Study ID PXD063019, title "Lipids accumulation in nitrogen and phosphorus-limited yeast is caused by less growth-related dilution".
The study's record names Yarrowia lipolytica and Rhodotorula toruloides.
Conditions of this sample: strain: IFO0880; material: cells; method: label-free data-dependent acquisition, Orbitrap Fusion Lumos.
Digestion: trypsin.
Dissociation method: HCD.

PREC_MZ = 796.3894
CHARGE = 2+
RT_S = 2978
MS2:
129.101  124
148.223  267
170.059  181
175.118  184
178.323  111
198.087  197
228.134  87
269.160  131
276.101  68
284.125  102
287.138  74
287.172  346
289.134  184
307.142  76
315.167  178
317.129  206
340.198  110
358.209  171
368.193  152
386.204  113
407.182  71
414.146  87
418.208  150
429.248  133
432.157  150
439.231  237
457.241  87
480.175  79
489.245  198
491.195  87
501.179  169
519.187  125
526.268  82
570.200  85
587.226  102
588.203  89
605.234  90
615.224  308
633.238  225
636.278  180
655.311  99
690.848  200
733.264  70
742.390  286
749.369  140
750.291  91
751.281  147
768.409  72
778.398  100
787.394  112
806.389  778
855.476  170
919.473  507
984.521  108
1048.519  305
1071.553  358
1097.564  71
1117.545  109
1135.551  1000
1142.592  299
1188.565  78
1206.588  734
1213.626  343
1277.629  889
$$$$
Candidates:
  GTGVAASELGLM[Oxidation]AGADR, probability 99%
Elemental formula: C64H110N20O25S | Theoretical neutral mass: 1590.7672 Da | Mass error: -1.8 ppm | Matched intensity: 69% | Backbone bonds with an ion: 11 of 16 | Order not shown by the fragments: G1-V4, G14-D16
Peak annotations: y_1+ = 175.12, b_3-H2O+ = 198.09, internal GVA = 228.13, internal M[Oxidation]AG = 276.10, a_4+ = 287.17, b_4+ = 315.17, a_5+ = 358.21, b_5-H2O+ = 368.19, b_5+ = 386.20, y_4+ = 418.21, a_6+ = 429.25, b_6-H2O+ = 439.23, b_6+ = 457.24, y_5+ = 489.25, b_7-H2O+ = 526.27, y_6+ = 636.28, b_8-H2O+ = 655.31, y_8-CH4SO+ = 742.39, y_7+ = 749.37, precursor-H2O++ = 787.39, y_8+ = 806.39, y_9-CH4SO+ = 855.48, y_9+ = 919.47, y_10-CH4SO+ = 984.52, y_10+ = 1048.52, y_11-CH4SO+ = 1071.55, y_11-H2O+ = 1117.55, y_11+ = 1135.55, y_12-CH4SO+ = 1142.59, y_12-H2O+ = 1188.57, y_12+ = 1206.59, y_13-CH4SO+ = 1213.63, y_13+ = 1277.63